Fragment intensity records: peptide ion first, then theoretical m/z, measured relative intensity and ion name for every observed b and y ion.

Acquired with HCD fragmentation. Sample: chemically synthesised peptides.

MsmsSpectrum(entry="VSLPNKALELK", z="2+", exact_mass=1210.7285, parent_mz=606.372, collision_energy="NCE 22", moz=[147.1128,187.1077,260.1969,300.1918,456.7793,513.3213,556.8373,573.3607,701.4556,815.4985,823.5036,912.5513,952.5462,1025.6354,1065.6302], rel_int=[20,12,62,3,83,65,27,4,4,2,4,100,56,9,15], ion=["y_1","b_2","y_2","b_3","y_8++","y_9++","y_10++","y_5","y_6","y_7","b_8","y_8","b_9","y_9","b_10"])

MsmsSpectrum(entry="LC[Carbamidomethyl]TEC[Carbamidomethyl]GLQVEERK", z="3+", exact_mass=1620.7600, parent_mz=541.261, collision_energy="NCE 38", moz=[147.1128,152.1106,274.1220,281.1532,303.2139,330.6874,375.1697,394.7167,432.2565,451.2587,479.7694,504.2122,559.7848,561.2991,624.3061,660.3675,664.2429,674.8299,721.2643,754.8452,788.4261,901.5101,958.5316,1118.5623,1247.6049,1348.6526], rel_int=[15,1,28,1,30,4,3,4,52,3,7,4,34,79,7,100,1,18,11,9,83,15,52,41,13,2], ion=["y_1","y_2++","b_2","y_4++","y_2","y_5++","b_3","y_6++","y_3","y_7++","y_8++","b_4","y_9++","y_4","y_10++","y_5","b_5","y_11++","b_6","y_12++","y_6","y_7","y_8","y_9","y_10","y_11"])

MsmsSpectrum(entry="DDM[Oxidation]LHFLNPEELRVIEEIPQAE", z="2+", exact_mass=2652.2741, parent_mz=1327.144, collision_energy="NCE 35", moz=[148.0604,347.1561,378.0966,444.2089,491.1806,557.2930,628.2396,775.3079,813.8827,863.4169,888.3920,919.9589,984.4802,1002.4349,1049.0015,1082.0576,1105.5436,1183.6317,1218.0992,1253.6178,1296.7158,1425.7584,1651.8538], rel_int=[2,4,19,100,5,7,32,27,2,1,16,2,3,16,21,4,15,2,3,2,3,1,3], ion=["y_1","y_3","b_3","y_4","b_4","y_5","b_5","b_6","b_13++","b_14++","b_7","b_15++","b_16++","b_8","b_17++","y_18++","b_18++","y_10","b_20++","b_21++","y_11","y_12","y_14"])

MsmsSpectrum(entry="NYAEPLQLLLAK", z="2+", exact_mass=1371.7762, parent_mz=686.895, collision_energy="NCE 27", moz=[147.1128,218.1499,278.1135,331.2340,349.1506,444.3181,448.3024,478.1932,557.4021,629.8739,685.4607,798.5447,895.5975,1024.6401,1042.5568,1095.6772], rel_int=[3,5,60,5,40,4,11,14,4,1,3,3,100,36,1,71], ion=["y_1","y_2","b_2","y_3","b_3","y_4","y_8++","b_4","y_5","y_11++","y_6","y_7","y_8","y_9","b_9","y_10"])